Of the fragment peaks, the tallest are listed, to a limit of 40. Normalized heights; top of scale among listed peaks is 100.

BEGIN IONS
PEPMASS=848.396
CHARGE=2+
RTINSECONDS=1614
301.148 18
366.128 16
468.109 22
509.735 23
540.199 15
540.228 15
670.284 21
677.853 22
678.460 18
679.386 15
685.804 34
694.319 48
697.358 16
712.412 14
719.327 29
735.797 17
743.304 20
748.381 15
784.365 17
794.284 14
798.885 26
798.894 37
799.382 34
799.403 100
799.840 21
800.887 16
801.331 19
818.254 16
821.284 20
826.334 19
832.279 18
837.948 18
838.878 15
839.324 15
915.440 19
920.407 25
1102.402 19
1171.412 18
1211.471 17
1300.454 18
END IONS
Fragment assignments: 540.199: y4+, 799.403: precursor-H3PO4++
Proposed sequence: MIEAVDNNLRPKS[Phospho]E, probability 60% or something else, probability 40%

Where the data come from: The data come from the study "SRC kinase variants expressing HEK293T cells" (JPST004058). The sample derives from Homo sapiens. Enzymatic digestion was performed using trypsin.